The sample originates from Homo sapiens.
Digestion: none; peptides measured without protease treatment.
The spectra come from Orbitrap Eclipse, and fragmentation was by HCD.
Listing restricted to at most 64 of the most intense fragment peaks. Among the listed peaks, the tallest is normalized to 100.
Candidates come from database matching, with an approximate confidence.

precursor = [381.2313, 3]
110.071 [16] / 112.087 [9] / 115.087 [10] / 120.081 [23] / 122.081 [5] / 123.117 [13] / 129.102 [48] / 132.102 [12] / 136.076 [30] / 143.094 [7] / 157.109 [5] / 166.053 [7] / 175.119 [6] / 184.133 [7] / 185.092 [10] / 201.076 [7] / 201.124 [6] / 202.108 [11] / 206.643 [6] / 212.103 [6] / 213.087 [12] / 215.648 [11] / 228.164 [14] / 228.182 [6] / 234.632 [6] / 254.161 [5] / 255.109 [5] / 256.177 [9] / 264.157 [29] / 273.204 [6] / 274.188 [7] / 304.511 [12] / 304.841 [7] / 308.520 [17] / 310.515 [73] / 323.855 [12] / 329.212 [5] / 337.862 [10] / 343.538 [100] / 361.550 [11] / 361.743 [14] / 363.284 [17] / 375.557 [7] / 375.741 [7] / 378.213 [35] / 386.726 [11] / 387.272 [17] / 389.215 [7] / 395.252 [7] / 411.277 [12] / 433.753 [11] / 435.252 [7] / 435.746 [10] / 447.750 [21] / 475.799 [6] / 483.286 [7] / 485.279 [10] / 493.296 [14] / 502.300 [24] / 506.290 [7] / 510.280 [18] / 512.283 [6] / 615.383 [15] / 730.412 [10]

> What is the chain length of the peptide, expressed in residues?
9 residues.

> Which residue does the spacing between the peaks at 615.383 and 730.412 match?
The separation is 115.029, consistent with aspartate (D) at residue mass 115.027.

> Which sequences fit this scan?
RVRDLDRVL
ID confidence: 99%
Alternative assignments: none

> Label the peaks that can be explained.
imm(R-NH3) (112.087) | b2-NH3++ (120.081) | y1 (132.102) | b3++ (206.643) | a2 (228.182) | b2 (256.177) | b4++ (264.157) | prec-NH3+++ (375.557) | b6++ (378.213) | y3 (387.272) | b3-NH3 (395.252) | y7-NH3++ (435.252) | b7-NH3++ (447.750) | y4-NH3 (485.279) | y8++ (493.296) | y4 (502.300) | b4-NH3 (510.280) | y5 (615.383) | y6 (730.412)

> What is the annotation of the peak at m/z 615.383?
The signal at m/z 615.383 is annotated y5: the last 5 residues (LDRVL), charge 1+.

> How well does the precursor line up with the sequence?
Calculation gives m/z 381.2315, hence an error of -0.6 ppm.

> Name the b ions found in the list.
b2, b3, b4 and b6.

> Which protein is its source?
Nischarin (NISCH, Q9Y2I1), residues 1412 to 1420.